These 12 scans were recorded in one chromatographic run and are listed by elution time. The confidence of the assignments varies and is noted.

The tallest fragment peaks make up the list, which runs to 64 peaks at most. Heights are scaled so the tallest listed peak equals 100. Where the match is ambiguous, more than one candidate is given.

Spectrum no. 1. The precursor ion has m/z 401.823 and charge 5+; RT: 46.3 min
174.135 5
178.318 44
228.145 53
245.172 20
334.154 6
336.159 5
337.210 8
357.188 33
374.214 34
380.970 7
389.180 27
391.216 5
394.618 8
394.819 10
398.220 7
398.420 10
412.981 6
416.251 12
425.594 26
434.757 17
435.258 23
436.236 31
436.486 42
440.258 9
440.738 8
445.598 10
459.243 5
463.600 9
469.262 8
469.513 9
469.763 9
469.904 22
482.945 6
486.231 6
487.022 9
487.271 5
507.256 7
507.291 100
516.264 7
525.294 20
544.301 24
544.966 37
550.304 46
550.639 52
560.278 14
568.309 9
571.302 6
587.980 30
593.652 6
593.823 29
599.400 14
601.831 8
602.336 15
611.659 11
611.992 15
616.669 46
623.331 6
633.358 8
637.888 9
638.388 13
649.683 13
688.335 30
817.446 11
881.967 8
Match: RAEEGQDPIKEHLLLTR (very likely)
Mods: none; Chemical formula: C86H145N27O28; Monoisotopic mass: 2004.0752 Da; Bonds covered: 10 of 16; Residues the ladder does not order: D7-I9, E11-H12, L13-T16
Peak identities: {"y8^3+": 337.210, "y11^3+": 445.598, "y13^3+": 507.291, "y14^3+": 550.304, "z5": 599.400, "z11^3+": 440.258, "z12^3+": 482.945, "z14^3+": 544.966, "z15^3+": 587.980, "z16^3+": 611.659, "b2": 228.145, "b3": 357.188, "b4": 486.231, "b6^2+": 336.159, "c1": 174.135, "c2": 245.172, "c3": 374.214, "c5": 560.278, "c6": 688.335, "c9^2+": 507.256, "c10^2+": 571.302, "c12^3+": 469.904, "c16^3+": 616.669, "precursor-H2O^5+": 398.220, "precursor-NH3^5+": 398.420, "y14^3+ M+1": 550.639, "z16^3+ M+1": 611.992}

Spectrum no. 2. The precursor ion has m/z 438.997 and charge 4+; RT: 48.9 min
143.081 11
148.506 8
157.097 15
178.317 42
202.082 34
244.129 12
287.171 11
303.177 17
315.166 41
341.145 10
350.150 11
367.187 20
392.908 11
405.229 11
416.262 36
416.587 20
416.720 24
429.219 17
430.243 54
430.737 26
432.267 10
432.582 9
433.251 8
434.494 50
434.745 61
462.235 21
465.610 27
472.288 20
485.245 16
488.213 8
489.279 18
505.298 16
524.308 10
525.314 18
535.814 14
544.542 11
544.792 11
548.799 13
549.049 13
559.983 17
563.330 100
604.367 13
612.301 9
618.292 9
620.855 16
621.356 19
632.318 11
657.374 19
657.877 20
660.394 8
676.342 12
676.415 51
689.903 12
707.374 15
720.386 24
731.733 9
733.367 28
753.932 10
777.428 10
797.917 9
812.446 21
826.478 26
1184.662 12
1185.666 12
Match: ETQFALEGKPAHIIAK (toss-up); alternatively ETQFAIEGKPAHIIAK (toss-up)
Peak identities for the leading candidate: {"y11^3+": 392.908, "y12^3+": 416.587, "y13^3+": 465.610, "z10^2+": 524.308, "z13^2+": 689.903, "z14^2+": 753.932, "c6": 707.374, "c13^2+": 720.386, "c15^2+": 812.446, "b3-H2O": 341.145, "b4-H2O": 488.213, "precursor-H2O^4+": 434.494, "precursor-NH3^4+": 434.745}
Further peaks fit a co-eluting peptide: NSLFLAGR/2 at m/z 439.25, with b2 202.082, y3 303.177, b3 315.166, y4 416.262, b4 462.235, y5 563.330, y6 676.415

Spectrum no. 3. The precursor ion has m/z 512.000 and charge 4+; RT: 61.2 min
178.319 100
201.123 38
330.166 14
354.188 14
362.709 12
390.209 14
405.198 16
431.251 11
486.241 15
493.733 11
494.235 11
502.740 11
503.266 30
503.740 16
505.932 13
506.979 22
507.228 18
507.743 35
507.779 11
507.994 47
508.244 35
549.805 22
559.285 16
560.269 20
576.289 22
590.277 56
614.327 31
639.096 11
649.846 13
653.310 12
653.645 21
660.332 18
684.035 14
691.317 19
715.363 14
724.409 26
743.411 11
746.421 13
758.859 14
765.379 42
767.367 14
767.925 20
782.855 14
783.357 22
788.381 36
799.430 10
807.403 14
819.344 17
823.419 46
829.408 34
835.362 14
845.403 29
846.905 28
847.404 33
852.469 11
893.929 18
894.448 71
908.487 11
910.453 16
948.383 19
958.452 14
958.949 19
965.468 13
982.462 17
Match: AHAGKLENIFENMGQEEK (near certain)
Mods: none; Chemical formula: C87H137N25O30S; Monoisotopic mass: 2043.9684 Da; Bonds covered: 11 of 17; Residues the ladder does not order: H2-G4, L6-E7, N8-F10, N12-M13
Peak identities: {"y3": 405.198, "y5": 590.277, "y7": 835.362, "z7": 819.344, "z8": 948.383, "z13^2+": 782.855, "z14^2+": 846.905, "z17^3+": 653.310, "c4": 354.188, "c7": 724.409, "c7^2+": 362.709, "c10^2+": 549.805, "c11^2+": 614.327, "c14^2+": 765.379, "c15^2+": 829.408, "c16^2+": 893.929, "c17^2+": 958.452, "precursor-NH3^4+": 507.743, "precursor-NH3^4+ M+1": 507.994, "precursor-NH3^4+ M+2": 508.244, "z17^3+ M+1": 653.645, "z13^2+ M+1": 783.357, "z14^2+ M+1": 847.404, "c17^2+ M+1": 958.949}

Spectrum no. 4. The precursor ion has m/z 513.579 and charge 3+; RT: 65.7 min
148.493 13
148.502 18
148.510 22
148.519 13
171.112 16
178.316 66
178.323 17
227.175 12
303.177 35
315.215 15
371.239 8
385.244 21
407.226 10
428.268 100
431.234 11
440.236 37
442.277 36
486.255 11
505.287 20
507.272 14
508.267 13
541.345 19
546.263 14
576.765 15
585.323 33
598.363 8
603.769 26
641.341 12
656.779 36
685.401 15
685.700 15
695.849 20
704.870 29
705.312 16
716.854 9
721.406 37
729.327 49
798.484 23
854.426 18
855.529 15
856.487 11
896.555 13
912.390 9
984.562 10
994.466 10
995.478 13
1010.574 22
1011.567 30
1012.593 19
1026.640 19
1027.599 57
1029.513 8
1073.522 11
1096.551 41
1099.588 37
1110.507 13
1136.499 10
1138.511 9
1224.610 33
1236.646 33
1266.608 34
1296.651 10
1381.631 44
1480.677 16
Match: LLC[Carbamidomethyl]LFGC[Carbamidomethyl]GGDRDR (near certain)
Mods: carbamidomethylation on C3 and carbamidomethylation on C7; Chemical formula: C63H103N21O20S2; Monoisotopic mass: 1537.7130 Da; Bonds covered: 8 of 12; Residues the ladder does not order: L4-G6, C7-G9
Peak identities: {"y10^2+": 576.765, "y11^2+": 656.779, "z10": 1136.499, "z12^2+": 705.312, "b2": 227.175, "c6": 721.406, "c9": 995.478, "c10": 1110.507, "c11": 1266.608, "c12": 1381.631, "z3+H": 431.234, "z4+H": 546.263, "c9-H": 994.466}

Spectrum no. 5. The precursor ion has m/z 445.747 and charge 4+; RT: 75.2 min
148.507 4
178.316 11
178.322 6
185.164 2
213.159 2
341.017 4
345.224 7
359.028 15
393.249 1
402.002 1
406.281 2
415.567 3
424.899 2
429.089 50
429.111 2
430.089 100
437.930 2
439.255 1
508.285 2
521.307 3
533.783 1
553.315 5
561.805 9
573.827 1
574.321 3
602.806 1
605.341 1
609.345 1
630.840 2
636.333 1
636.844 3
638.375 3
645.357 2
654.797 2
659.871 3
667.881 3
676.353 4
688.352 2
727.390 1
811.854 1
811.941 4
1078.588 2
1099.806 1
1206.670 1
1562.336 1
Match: FIKDDLKLDSPYGIR (very likely)
Mods: none; Chemical formula: C82H130N20O24; Monoisotopic mass: 1778.9567 Da; Bonds covered: 8 of 14; Residues the ladder does not order: F1-K3, L6-D9, G13-I14
Peak identities: {"y3": 345.224, "y4": 508.285, "y5": 605.341, "z6": 676.353, "z11^2+": 630.840, "z12^2+": 688.352, "b11^2+": 636.844, "b11^3+": 424.899, "c3": 406.281, "c4": 521.307, "c5": 636.333, "c9^2+": 553.315, "c11^2+": 645.357, "c14^2+": 811.941}

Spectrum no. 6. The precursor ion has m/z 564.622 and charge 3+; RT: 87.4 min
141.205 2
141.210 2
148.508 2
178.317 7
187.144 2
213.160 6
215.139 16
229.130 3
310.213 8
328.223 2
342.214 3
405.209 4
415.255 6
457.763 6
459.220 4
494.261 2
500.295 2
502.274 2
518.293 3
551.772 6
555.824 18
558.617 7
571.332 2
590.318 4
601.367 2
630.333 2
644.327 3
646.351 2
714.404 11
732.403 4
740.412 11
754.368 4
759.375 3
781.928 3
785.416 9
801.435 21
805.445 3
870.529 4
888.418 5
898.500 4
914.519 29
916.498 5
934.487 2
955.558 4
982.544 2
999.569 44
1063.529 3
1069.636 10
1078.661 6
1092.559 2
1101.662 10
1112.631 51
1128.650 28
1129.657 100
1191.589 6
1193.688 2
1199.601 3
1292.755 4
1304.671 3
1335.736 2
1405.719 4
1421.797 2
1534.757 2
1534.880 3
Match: AIEYLPTEEQLTER (very likely)
Mods: none; Chemical formula: C74H118N18O27; Monoisotopic mass: 1690.8414 Da; Bonds covered: 10 of 13; Residues the ladder does not order: A1-I2, E3-Y4, P6-T7
Peak identities: {"y3": 405.209, "y4": 518.293, "y5": 646.351, "y9^2+": 551.772, "y12^2+": 754.368, "z4": 502.274, "z5": 630.333, "z6": 759.375, "z7": 888.418, "z10": 1199.601, "b5": 590.318, "c4": 494.261, "c7": 805.445, "c8": 934.487, "c9": 1063.529, "c10": 1191.589, "c11": 1304.671, "c12": 1405.719, "c13": 1534.757, "b4-H2O": 459.220, "precursor-H2O^3+": 558.617}
Further peaks fit a co-eluting peptide: LTISPDLIEK/2 at m/z 564.83, with b2 215.139, b3 328.223, b4 415.255, y6 714.404, y7 801.435, y8 914.519, b9 982.544

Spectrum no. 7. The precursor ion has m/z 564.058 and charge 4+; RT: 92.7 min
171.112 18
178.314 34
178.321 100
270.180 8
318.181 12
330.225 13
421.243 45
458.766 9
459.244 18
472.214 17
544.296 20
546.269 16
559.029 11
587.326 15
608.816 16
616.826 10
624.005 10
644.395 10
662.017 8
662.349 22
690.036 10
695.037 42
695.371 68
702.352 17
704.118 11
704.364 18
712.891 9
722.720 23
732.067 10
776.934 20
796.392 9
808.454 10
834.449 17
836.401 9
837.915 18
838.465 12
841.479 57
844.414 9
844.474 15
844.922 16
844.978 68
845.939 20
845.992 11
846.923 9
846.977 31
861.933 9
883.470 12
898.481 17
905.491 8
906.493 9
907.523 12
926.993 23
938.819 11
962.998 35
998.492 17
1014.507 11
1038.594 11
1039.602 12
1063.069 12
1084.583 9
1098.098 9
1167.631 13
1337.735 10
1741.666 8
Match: AVVDGAPAQVLEAVSKDAADKAK (near certain)
Mods: none; Chemical formula: C97H165N27O34; Monoisotopic mass: 2252.2012 Da; Bonds covered: 12 of 22; Residues the ladder does not order: A6-L11, A13-V14, S15-K16, K21-K23
Peak identities: {"y12^2+": 616.826, "y18^2+": 906.493, "y20^3+": 662.017, "y21^3+": 695.037, "z3": 330.225, "z6": 587.326, "z7": 702.352, "z9^2+": 459.244, "z11^2+": 544.296, "z12^2+": 608.816, "z18^2+": 898.481, "z19^2+": 926.993, "z22^3+": 722.720, "b2": 171.112, "b3": 270.180, "c11": 1038.594, "c12": 1167.631, "c14": 1337.735, "c16^2+": 776.934, "c17^2+": 834.449, "c19^2+": 905.491, "c20^2+": 962.998, "y21^3+ M+1": 695.371, "c11 M+1": 1039.602}

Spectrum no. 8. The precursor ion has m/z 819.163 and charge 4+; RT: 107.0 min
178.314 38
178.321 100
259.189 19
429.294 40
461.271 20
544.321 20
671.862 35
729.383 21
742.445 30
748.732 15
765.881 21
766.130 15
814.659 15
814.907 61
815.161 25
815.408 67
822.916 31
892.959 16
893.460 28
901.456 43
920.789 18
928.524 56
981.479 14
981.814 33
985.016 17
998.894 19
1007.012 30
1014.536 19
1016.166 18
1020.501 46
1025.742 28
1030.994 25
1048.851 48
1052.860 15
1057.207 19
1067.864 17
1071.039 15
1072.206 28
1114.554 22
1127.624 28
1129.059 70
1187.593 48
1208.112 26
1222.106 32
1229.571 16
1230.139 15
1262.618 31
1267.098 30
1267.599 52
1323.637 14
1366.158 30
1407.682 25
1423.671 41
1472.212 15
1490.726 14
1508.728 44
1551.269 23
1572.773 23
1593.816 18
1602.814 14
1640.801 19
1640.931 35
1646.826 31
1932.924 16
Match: TITQAPIWC[Carbamidomethyl]SSDLRDGNQSLIEPMDAVKK (near certain)
Mods: carbamidomethylation on C9; Chemical formula: C140H229N39O47S2; Monoisotopic mass: 3272.6169 Da; Bonds covered: 19 of 28; Residues the ladder does not order: A5-P6, C9-S11, D12-L13, D15-N17, E22-M24, A26-V27
Peak identities: {"y15^2+": 822.916, "y27^3+": 1020.501, "z2": 259.189, "z4": 429.294, "z5": 544.321, "z8": 901.456, "z9": 1014.536, "z10": 1127.624, "z12^2+": 671.862, "z15^2+": 814.907, "z16^2+": 892.959, "z18^2+": 1007.012, "z22^2+": 1267.098, "z23^2+": 1323.637, "z25^2+": 1407.682, "z26^3+": 981.479, "z28^3+": 1052.860, "b14^2+": 815.408, "c4": 461.271, "c7": 742.445, "c8": 928.524, "c11": 1262.618, "c13": 1490.726, "c14": 1646.826, "c17": 1932.924, "c18^2+": 1030.994, "c21^2+": 1187.593, "c24^2+": 1366.158, "c25^2+": 1423.671, "c27^2+": 1508.728, "c28^2+": 1572.773, "c28^3+": 1048.851, "precursor-H2O^4+": 814.659, "z16^2+ M+1": 893.460, "z26^3+ M+1": 981.814, "z22^2+ M+1": 1267.599}

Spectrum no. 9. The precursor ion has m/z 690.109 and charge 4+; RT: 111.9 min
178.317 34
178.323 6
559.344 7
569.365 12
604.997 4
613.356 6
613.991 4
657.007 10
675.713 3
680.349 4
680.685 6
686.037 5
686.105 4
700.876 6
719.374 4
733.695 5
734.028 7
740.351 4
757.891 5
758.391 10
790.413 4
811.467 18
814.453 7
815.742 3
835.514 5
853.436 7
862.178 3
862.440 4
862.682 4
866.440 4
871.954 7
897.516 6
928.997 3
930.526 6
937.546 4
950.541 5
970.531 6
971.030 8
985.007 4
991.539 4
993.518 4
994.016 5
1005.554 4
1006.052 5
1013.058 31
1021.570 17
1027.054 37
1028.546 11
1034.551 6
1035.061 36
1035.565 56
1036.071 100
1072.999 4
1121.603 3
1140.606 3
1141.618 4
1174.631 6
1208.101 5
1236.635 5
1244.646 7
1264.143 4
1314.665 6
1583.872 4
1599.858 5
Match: SLLLLGEGHC[Carbamidomethyl]FRDQVLEAC[Carbamidomethyl]PTLTK (very likely)
Mods: carbamidomethylation on C10 and carbamidomethylation on C19; Chemical formula: C120H197N33O37S2; Monoisotopic mass: 2756.3990 Da; Bonds covered: 11 of 23; Residues the ladder does not order: S1-G6, E7-H9, C10-F11, Q14-V15, L16-E17, P20-L22
Peak identities: {"y5": 559.344, "y6": 719.374, "y7": 790.413, "z13^2+": 757.891, "z18^2+": 1072.999, "b18^3+": 680.349, "b19^3+": 733.695, "c9": 937.546, "c11": 1244.646, "c12^2+": 700.876, "c13^2+": 758.391, "c15^2+": 871.954, "c22^2+": 1264.143, "c23^2+": 1314.665, "b18^3+ M+1": 680.685, "b19^3+ M+1": 734.028}

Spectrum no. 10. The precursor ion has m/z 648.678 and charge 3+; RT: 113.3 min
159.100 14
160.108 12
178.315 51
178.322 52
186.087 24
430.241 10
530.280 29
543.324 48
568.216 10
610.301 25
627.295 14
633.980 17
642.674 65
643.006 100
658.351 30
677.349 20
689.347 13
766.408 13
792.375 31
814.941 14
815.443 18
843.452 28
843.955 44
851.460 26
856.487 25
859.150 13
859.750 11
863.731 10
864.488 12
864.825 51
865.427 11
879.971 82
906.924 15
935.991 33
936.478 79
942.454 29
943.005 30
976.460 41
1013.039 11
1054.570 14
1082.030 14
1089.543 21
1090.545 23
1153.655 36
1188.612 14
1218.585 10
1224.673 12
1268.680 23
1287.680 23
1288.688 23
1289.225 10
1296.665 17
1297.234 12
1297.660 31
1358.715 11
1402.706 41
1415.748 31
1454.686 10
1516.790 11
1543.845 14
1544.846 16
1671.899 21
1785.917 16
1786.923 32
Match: GQGGLLDVVLSPDFKQDR (near certain)
Mods: none; Chemical formula: C85H138N24O28; Monoisotopic mass: 1943.0112 Da; Bonds covered: 16 of 17; Residues the ladder does not order: S11-P12
Peak identities: {"y13^2+": 766.408, "y15^2+": 851.460, "y16^2+": 879.971, "z1": 159.100, "z4": 530.280, "z5": 677.349, "z6": 792.375, "z8": 976.460, "z9": 1089.543, "z10": 1188.612, "z11": 1287.680, "z12": 1402.706, "z14^2+": 814.941, "z15^2+": 843.452, "z17^2+": 935.991, "b2": 186.087, "c5": 430.241, "c6": 543.324, "c7": 658.351, "c9": 856.487, "c12": 1153.655, "c13": 1268.680, "c14": 1415.748, "c15": 1543.845, "c16": 1671.899, "c17": 1786.923, "z9+H": 1090.545, "z11+H": 1288.688, "z13+H": 1516.790, "c17-H": 1785.917, "precursor-H2O^3+": 642.674, "precursor-NH3^3+": 643.006, "z14^2+ M+1": 815.443, "z15^2+ M+1": 843.955, "c15 M+1": 1544.846}

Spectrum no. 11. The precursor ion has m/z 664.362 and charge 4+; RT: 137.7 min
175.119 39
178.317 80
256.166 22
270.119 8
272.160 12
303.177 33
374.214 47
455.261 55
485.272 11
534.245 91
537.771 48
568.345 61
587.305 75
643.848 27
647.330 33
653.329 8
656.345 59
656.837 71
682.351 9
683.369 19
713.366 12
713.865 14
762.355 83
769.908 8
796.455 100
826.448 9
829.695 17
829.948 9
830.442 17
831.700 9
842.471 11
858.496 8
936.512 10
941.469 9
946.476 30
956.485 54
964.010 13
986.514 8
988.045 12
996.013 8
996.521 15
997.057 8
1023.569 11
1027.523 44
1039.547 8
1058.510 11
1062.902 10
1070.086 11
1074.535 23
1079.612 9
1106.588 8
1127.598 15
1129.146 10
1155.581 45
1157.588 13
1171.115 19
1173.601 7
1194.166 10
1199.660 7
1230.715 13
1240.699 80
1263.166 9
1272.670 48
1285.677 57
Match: HDEVLAATSHLPHLLAFGLVDSLAK (very likely)
Mods: none; Chemical formula: C121H192N32O35; Monoisotopic mass: 2653.4228 Da; Bonds covered: 13 of 24; Residues the ladder does not order: H1-D2, L5-A6, A7-S9, H10-H13, A16-G18, L19-V20, L23-A24
Peak identities: {"z12": 1230.715, "z21^2+": 1079.612, "z22^2+": 1129.146, "c2": 270.119, "c6": 682.351, "c9": 941.469, "c13^2+": 713.366, "c14^2+": 769.908, "c15^2+": 826.448, "c18^2+": 964.010, "c20^2+": 1070.086, "c21^2+": 1127.598, "c22^2+": 1171.115, "c24^2+": 1263.166, "c13^2+ M+1": 713.865}

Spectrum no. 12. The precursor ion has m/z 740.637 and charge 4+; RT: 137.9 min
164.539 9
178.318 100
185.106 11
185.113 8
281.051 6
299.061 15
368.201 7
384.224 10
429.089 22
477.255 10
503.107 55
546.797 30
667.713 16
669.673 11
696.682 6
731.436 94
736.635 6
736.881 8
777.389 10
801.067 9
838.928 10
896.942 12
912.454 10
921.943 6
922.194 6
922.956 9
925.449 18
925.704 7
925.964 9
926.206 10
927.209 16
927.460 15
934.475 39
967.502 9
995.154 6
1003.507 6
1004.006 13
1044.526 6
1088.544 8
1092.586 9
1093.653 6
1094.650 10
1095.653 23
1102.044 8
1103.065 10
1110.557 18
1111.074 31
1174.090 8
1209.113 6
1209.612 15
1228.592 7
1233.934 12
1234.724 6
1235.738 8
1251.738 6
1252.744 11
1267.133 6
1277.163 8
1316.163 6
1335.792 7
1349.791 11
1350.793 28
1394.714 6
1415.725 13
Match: AHPSILGSVMVPYYGSDTPLSGVANVTVK (toss-up)
Peak identities: {"y18^2+": 934.475, "b11": 1092.586, "b11^2+": 546.797, "c16^2+": 838.928, "c24^2+": 1209.113, "c28^2+": 1415.725, "y18-NH3^2+": 925.964, "c24^2+ M+1": 1209.612}

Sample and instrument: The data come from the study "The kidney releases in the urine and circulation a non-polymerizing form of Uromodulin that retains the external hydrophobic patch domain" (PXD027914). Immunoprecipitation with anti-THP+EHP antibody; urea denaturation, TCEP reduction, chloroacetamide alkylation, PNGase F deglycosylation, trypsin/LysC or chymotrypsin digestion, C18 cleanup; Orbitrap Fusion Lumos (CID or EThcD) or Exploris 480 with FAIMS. Sample conditions: organism: Homo sapiens; method: Orbitrap Fusion Lumos, trypsin digest, EThcD. The proteins underwent trypsin digestion. Fragmentation was carried out by EThcD.